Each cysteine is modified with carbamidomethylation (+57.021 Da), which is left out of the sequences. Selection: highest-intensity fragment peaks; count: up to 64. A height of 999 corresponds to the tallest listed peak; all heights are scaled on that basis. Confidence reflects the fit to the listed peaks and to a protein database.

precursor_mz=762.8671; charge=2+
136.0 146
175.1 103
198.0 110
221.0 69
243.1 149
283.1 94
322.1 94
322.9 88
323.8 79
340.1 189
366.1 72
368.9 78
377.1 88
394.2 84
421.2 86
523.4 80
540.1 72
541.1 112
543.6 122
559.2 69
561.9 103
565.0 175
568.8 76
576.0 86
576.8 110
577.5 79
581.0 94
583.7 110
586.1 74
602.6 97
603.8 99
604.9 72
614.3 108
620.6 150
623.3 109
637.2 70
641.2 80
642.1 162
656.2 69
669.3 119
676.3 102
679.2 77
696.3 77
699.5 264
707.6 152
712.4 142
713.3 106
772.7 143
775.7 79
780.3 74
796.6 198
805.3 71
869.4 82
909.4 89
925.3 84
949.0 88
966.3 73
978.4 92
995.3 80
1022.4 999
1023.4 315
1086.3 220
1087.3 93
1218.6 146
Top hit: QNPVPNAYTFAM[Oxidation]R
Probability correct: 98%
Mods: oxidation on M12; Elemental formula: C67H101N19O20S; Explained intensity: 19%; Bonds covered: 6 of 12; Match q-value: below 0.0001; From protein: Peptidase M48, Ste24p (Tery_1907, Q114B2); Location: 91-103; Taxon: Trichodesmium erythraeum; Precursor neutral mass: 1523.720 Da
Marked peaks:
136.0 146 immonium Y
175.1 103 y1
198.0 110 ?
221.0 69 ?
243.1 149 b2
283.1 94 ?
322.1 94 y2 or b3-H2O
322.9 88 ?
323.8 79 ?
340.1 189 b3
366.1 72 ?
368.9 78 ?
377.1 88 ?
394.2 84 ?
421.2 86 b4-H2O
523.4 80 y4-NH3
540.1 72 y4
541.1 112 ?
543.6 122 ?
559.2 69 ?
561.9 103 ?
565.0 175 ?
568.8 76 ?
576.0 86 ?
576.8 110 ?
577.5 79 ?
581.0 94 ?
583.7 110 ?
586.1 74 ?
602.6 97 ?
603.8 99 ?
604.9 72 ?
614.3 108 ?
620.6 150 ?
623.3 109 ?
637.2 70 ?
641.2 80 y5
642.1 162 y11++
656.2 69 ?
669.3 119 ?
676.3 102 ?
679.2 77 ?
696.3 77 ?
699.5 264 ?
707.6 152 ?
712.4 142 ?
713.3 106 ?
772.7 143 ?
775.7 79 ?
780.3 74 ?
796.6 198 ?
805.3 71 ?
869.4 82 ?
909.4 89 ?
925.3 84 ?
949.0 88 ?
966.3 73 ?
978.4 92 ?
995.3 80 ?
1022.4 999 ?
1023.4 315 ?
1086.3 220 y9
1087.3 93 y9 iso1
1218.6 146 ?

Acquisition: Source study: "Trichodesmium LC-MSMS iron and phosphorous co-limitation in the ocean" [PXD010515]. The origin of the sample is Trichodesmium erythraeum IMS101. Conditions of this sample: strain: IMS101. Enzyme: trypsin. Data acquired on Orbitrap Fusion. Expect fragment mass errors of up to 0.5 m/z.